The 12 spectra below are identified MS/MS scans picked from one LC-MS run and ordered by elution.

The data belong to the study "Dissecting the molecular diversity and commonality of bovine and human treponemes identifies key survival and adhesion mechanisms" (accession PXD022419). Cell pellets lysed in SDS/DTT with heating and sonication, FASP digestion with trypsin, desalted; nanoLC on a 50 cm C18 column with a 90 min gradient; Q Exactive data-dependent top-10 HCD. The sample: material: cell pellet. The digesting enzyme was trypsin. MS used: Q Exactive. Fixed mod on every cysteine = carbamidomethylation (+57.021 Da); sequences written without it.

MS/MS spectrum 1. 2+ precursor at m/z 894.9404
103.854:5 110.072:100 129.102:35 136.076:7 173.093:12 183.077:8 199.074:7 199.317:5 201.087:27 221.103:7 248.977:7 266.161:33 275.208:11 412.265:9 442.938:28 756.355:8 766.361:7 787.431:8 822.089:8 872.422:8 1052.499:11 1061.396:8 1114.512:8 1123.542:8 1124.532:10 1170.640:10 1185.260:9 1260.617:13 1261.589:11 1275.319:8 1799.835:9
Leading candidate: EAISQHADFNYTHKK 90%
PTMs: none; From protein: Elongation factor G (fusA, A0A0B7GY56); Measured neutral mass: 1787.866 Da
Peak labels: 110.072 = immonium H, 129.102 = y1-H2O, 266.161 = internal HK, 201.087 = b2, 1260.617 = y10, 173.093 = a2, 1052.499 = y8, 275.208 = y2, 412.265 = y3, 1123.542 = y9, 183.077 = b2-H2O, 136.076 = immonium Y

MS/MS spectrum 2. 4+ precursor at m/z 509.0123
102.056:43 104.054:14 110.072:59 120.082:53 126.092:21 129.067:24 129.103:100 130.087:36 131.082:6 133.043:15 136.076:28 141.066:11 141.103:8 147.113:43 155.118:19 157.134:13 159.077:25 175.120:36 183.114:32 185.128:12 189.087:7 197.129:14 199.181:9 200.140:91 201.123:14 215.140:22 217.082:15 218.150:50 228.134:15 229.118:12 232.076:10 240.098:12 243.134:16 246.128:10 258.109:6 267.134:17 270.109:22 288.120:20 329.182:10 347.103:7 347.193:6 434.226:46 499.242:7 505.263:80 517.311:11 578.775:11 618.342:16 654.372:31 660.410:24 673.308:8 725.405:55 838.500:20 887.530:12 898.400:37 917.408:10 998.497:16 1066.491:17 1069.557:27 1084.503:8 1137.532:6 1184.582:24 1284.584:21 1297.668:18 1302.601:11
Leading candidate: EQKYTEHVSAEILASEAK 90%
PTMs: none; From protein: NADPH-dependent glutamate synthase (sudA, A0A0B7GTF1); Measured neutral mass: 2032.020 Da
Peak labels: 129.103 = y1-H2O, 200.140 = y2-H2O, 505.263 = y5, 110.072 = immonium H, 218.150 = y2, 434.226 = y4, 102.056 = a1, 147.113 = y1, 898.400 = b7-H2O, 130.087 = y1-NH3, 136.076 = immonium Y, 270.109 = internal SAE-H2O, 1284.584 = b11-H2O, 288.120 = internal SAE, 618.342 = y6, 201.123 = y2-NH3, 240.098 = b2-H2O, 1302.601 = b11, 329.182 = y3-H2O, 1084.503 = b9-H2O, 499.242 = b8-H2O++, 258.109 = b2, 347.193 = y3

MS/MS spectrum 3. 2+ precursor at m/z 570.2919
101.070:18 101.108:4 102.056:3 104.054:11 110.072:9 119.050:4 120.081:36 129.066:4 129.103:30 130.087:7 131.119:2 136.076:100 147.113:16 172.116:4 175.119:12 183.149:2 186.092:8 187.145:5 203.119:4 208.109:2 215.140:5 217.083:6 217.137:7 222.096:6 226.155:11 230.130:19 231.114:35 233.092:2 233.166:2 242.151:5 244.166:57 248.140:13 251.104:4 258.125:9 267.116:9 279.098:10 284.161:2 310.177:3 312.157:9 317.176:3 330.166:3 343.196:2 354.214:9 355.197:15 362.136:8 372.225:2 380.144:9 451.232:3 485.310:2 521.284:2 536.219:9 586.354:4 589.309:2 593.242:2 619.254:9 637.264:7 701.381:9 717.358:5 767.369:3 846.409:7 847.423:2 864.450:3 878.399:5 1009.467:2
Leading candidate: QFYDTLQPK 99%
PTMs: none; From protein: Prolyl oligopeptidase family serine peptidase (FUT82_14215, A0A0B7GV30); Measured neutral mass: 1138.569 Da
Peak labels: 136.076 = immonium Y, 244.166 = y2, 120.081 = immonium F, 129.103 = y1-H2O, 101.070 = a1, 147.113 = y1, 355.197 = y3-NH3, 248.140 = a2, 226.155 = y2-H2O, 279.098 = internal YD, 312.157 = internal DTL-H2O, 258.125 = b2-H2O, 380.144 = internal YDT, 354.214 = y3-H2O, 701.381 = y6, 536.219 = b4-H2O, 362.136 = internal YDT-H2O, 637.264 = b5-H2O, 130.087 = y1-NH3, 217.083 = internal DT, 187.145 = internal TL-CO, 242.151 = internal LQ, 215.140 = internal TL, 878.399 = b7-H2O, 586.354 = y5, 101.108 = immonium K, 251.104 = internal YD-CO, 864.450 = y7, 330.166 = internal DTL, 343.196 = internal TLQ, 372.225 = y3, 485.310 = y4, 847.423 = y7-NH3

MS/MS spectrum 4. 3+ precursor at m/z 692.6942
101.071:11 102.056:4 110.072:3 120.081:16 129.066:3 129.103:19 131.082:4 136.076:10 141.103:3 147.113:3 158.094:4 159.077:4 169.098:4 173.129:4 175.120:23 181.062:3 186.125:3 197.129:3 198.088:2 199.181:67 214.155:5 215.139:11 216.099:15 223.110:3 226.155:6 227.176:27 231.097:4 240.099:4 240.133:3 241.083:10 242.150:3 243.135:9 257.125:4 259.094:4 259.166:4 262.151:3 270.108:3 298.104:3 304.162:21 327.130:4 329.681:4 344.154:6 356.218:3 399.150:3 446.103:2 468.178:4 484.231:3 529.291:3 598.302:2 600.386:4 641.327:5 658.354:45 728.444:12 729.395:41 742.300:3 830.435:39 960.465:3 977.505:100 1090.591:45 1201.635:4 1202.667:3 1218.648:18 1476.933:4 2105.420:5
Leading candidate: ILEEGTSQQIFTAPKEER 99%
PTMs: none; From protein: Amino acid ABC transporter ATP-binding protein (FUT82_03690, A0AAE6IRY5); Measured neutral mass: 2075.061 Da
Peak labels: 977.505 = y8, 199.181 = a2, 658.354 = y5, 1090.591 = y9, 729.395 = y6, 830.435 = y7, 227.176 = b2, 175.120 = y1, 304.162 = y2, 1218.648 = y10, 120.081 = immonium F, 216.099 = internal SQ, 215.139 = internal LE-CO, 101.071 = immonium Q, 241.083 = internal EE-H2O, 243.135 = internal LE, 344.154 = internal SQQ, 226.155 = internal PK, 641.327 = y5-NH3, 214.155 = internal QI-CO, 257.125 = internal QQ, 231.097 = internal EE-CO, 159.077 = internal GT, 102.056 = immonium E, 158.094 = y1-NH3, 169.098 = internal AP, 329.681 = y5++, 1201.635 = y10-NH3, 259.094 = internal EE, 131.082 = internal GT-CO, 141.103 = internal AP-CO, 356.218 = b3, 242.150 = internal QI, 198.088 = internal SQ-H2O

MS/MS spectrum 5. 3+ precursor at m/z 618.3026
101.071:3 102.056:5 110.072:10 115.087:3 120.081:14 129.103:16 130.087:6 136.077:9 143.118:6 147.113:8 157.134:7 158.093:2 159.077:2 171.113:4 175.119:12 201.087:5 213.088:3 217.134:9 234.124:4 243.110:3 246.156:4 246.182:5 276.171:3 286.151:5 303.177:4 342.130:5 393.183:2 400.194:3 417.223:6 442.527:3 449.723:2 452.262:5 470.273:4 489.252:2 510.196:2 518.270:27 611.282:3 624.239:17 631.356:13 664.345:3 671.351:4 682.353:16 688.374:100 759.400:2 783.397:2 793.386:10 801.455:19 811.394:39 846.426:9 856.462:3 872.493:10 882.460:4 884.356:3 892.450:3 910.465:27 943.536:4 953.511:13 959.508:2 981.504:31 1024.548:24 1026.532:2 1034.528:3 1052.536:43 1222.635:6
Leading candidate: DAAHDGGPYIGYFKDVK 90%
PTMs: none; From protein: Flagellar filament outer layer protein (flaA, A0A0B7GZY3); Measured neutral mass: 1851.886 Da
Peak labels: 624.239 = b7, 129.103 = y1-H2O, 120.081 = immonium F, 110.072 = immonium H, 136.077 = immonium Y, 147.113 = y1, 130.087 = y1-NH3, 246.182 = y2, 856.462 = y7, 884.356 = b9, 510.196 = b5, 159.077 = a2
Probably co-isolated: EAIRPDEVAAIGITNQR, 3+, precursor 618.34. Ions: 175.119 = y1, 201.087 = b2, 303.177 = y2, 417.223 = y3, 470.273 = b4, 518.270 = y4, 631.356 = y5, 682.353 = b6, 688.374 = y6, 801.455 = y7, 811.394 = b7, 872.493 = y8, 910.465 = b8, 943.536 = y9, 981.504 = b9, 1052.536 = b10

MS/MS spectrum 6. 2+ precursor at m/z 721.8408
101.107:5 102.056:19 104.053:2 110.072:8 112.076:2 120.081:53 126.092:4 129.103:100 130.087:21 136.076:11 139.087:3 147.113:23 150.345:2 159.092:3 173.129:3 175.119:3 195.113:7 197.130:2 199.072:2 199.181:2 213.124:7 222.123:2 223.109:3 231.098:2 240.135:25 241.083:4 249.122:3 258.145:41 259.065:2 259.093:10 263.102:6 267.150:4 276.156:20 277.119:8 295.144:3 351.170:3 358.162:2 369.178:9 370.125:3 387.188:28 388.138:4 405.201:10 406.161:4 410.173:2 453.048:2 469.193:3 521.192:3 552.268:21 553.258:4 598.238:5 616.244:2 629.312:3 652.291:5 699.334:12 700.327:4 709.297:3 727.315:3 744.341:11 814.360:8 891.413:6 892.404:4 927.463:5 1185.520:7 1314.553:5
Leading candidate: KEEELDFFEEK 99%
PTMs: none; From protein: Translation initiation factor IF-2 (infB, A0AAE6IRQ9); Measured neutral mass: 1441.667 Da
Peak labels: 129.103 = y1-H2O, 120.081 = immonium F, 258.145 = b2, 387.188 = b3, 240.135 = b2-H2O, 147.113 = y1, 552.268 = y4, 130.087 = y1-NH3, 276.156 = y2, 102.056 = immonium E, 699.334 = y5, 744.341 = b6, 259.093 = internal EE, 405.201 = y3, 369.178 = b3-H2O, 814.360 = y6, 277.119 = internal FE, 1185.520 = y9, 263.102 = internal DF, 891.413 = b7, 101.107 = a1, 241.083 = internal EE-H2O, 267.150 = internal FF-CO, 406.161 = internal FEE, 388.138 = internal EEE, 295.144 = internal FF, 370.125 = internal EEE-H2O, 249.122 = internal FE-CO, 629.312 = b5, 727.315 = b6-NH3, 358.162 = internal ELD, 231.098 = internal EE-CO, 410.173 = internal DFF

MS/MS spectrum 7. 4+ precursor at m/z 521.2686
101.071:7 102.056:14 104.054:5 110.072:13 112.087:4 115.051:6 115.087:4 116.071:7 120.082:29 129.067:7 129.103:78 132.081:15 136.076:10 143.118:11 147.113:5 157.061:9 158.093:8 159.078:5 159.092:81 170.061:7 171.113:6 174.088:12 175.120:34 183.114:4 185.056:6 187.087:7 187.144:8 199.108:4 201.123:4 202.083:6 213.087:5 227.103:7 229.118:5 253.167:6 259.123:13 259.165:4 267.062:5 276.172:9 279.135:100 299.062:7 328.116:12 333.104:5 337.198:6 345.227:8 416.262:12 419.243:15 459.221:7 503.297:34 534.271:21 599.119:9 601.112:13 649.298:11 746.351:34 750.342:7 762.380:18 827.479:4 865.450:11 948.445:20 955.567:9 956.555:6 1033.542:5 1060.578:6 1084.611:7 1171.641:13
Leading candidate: KAHIGETQVSVWPDDMIR 90%
PTMs: none; From protein: Aspartate--ammonia ligase (asnA, A0A0B7GVR0); Measured neutral mass: 2081.045 Da
Peak labels: 159.092 = immonium W, 746.351 = y6, 175.120 = y1, 534.271 = y4, 419.243 = y3, 102.056 = immonium E, 110.072 = immonium H, 259.123 = y4-NH3++, 328.116 = internal PDD, 865.450 = b8, 649.298 = y5, 158.093 = y1-NH3, 101.071 = immonium Q, 337.198 = b3, 104.054 = immonium M, 1033.542 = b10-H2O, 183.114 = b2-NH3, 112.087 = immonium R-NH3
Probably co-isolated: ERFTLDEGLSAAVR, 3+, precursor 521.95. Ions: 345.227 = y3, 416.262 = y4, 503.297 = y5, 762.380 = b6, 948.445 = b8

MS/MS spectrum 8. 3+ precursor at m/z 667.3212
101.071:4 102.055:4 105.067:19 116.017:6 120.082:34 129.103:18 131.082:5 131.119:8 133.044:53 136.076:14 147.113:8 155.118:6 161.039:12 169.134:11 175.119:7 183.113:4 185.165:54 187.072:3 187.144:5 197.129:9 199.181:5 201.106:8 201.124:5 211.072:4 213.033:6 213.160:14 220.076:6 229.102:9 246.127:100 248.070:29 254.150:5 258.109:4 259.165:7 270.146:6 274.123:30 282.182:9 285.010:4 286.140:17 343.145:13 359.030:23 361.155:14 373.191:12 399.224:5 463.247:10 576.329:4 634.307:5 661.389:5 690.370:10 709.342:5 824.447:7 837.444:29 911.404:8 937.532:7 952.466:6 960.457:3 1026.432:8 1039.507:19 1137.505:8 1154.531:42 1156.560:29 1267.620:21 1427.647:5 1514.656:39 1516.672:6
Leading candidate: VLCISCIDSDFNLCRK 99%
PTMs: only the fixed ones; From protein: Phosphoribosylamine--glycine ligase (purD, A0A0B7GZP3); Measured neutral mass: 1998.942 Da
Peak labels: 185.165 = a2, 133.044 = immonium C(cam), 1154.531 = y9, 1514.656 = y12, 120.082 = immonium F, 837.444 = y6, 1267.620 = y10, 1039.507 = y8, 129.103 = y1-H2O, 213.160 = b2, 361.155 = internal CIS, 343.145 = internal CIS-H2O, 373.191 = b3, 463.247 = y3, 690.370 = y5, 147.113 = y1, 1137.505 = y9-NH3, 952.466 = y7, 634.307 = y10++, 1427.647 = y11, 576.329 = y4

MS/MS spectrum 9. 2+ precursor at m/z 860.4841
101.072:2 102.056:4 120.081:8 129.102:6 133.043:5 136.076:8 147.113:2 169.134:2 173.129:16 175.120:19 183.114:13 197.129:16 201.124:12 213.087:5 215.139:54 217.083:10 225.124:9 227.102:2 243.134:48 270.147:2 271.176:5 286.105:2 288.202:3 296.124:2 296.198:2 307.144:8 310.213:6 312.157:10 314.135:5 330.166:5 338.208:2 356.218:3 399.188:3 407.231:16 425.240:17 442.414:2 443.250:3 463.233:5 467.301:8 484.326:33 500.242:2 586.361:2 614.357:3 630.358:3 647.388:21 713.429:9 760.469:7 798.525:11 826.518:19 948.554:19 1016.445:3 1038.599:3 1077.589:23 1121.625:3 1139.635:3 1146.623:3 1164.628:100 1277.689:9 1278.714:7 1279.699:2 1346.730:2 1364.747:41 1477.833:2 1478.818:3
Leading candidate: ELISISESTLYPVLR 99%
PTMs: none; From protein: PadR family transcriptional regulator (FUT82_04995, A0A0B7GRR5); Measured neutral mass: 1718.954 Da
Peak labels: 1164.628 = y10, 215.139 = a2, 243.134 = b2, 1364.747 = y12, 484.326 = y4, 1077.589 = y9, 647.388 = y5, 948.554 = y8, 175.120 = y1, 425.240 = b4-H2O, 197.129 = internal PV, 173.129 = internal IS-CO, 183.114 = internal IS-H2O, 201.124 = internal IS, 312.157 = internal ISE-H2O, 217.083 = internal SE, 225.124 = b2-H2O, 136.076 = immonium Y, 467.301 = y4-NH3, 760.469 = y6, 310.213 = internal PVL, 271.176 = y2-NH3, 330.166 = internal ISE, 102.056 = a1, 630.358 = y5-NH3, 288.202 = y2, 443.250 = b4, 356.218 = b3, 1146.623 = y10-H2O, 1477.833 = y13, 338.208 = b3-H2O, 169.134 = internal PV-CO, 1346.730 = y12-H2O

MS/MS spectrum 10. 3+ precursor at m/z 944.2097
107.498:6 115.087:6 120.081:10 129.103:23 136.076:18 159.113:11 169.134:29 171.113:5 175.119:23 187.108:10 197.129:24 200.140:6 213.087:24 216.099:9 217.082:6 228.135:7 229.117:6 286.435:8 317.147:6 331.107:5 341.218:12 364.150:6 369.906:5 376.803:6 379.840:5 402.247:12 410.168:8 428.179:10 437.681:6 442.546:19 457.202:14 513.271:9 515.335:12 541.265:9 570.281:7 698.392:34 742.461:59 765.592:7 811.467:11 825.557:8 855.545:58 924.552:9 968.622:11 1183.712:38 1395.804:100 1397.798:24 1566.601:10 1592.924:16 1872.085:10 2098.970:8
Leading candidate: LKNDNIIISVEPVPDSQLINILNLR 90%
PTMs: none; From protein: ABC transporter, solute-binding protein (FUT82_12855, A0A0B7H1U7); Measured neutral mass: 2829.607 Da
Peak labels: 1395.804 = y12, 742.461 = y6, 855.545 = y7, 1183.712 = y10, 698.392 = b6, 169.134 = internal PV-CO, 213.087 = internal PD, 197.129 = internal PV, 175.119 = y1, 457.202 = internal NDNI, 341.218 = internal NII, 402.247 = y3, 515.335 = y4, 968.622 = y8, 811.467 = b7, 159.113 = internal SV-CO, 428.179 = internal PDSQ, 187.108 = internal SV, 541.265 = internal PDSQL, 924.552 = b8, 216.099 = internal SQ, 228.135 = internal NI, 200.140 = internal NI-CO, 229.117 = internal VE

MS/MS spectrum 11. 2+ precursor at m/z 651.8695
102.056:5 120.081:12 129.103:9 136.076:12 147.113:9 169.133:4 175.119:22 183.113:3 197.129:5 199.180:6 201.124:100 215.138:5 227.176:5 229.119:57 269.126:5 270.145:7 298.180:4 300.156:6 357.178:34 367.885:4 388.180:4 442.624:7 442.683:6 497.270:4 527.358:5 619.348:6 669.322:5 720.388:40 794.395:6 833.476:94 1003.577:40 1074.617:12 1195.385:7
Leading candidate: DLAGILTTLTER 99%
PTMs: none; Measured neutral mass: 1301.724 Da
Peak labels: 201.124 = a2, 833.476 = y7, 229.119 = b2, 1003.577 = y9, 720.388 = y6, 357.178 = b4, 175.119 = y1, 1074.617 = y10, 300.156 = b3, 619.348 = y5, 199.180 = internal IL-CO, 215.138 = internal LT, 102.056 = immonium E, 197.129 = internal LT-H2O, 227.176 = internal IL, 388.180 = y3-NH3

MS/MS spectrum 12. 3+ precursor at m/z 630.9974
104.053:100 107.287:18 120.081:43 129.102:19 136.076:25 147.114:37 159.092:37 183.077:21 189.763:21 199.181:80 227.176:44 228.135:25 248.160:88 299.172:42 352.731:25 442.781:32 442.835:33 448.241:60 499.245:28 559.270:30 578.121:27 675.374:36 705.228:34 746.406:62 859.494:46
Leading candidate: ILEWMDLMLAVQAETK 90%
PTMs: none; From protein: Uncharacterized protein (FUT82_14265, A0A0B7GWS4); Measured neutral mass: 1889.970 Da
Peak labels: 104.053 = immonium M, 248.160 = y2, 199.181 = a2, 746.406 = y7, 448.241 = y4, 859.494 = y8, 227.176 = b2, 299.172 = internal AVQ, 147.114 = y1, 159.092 = immonium W, 675.374 = y6, 559.270 = y5-NH3, 228.135 = internal VQ, 129.102 = y1-H2O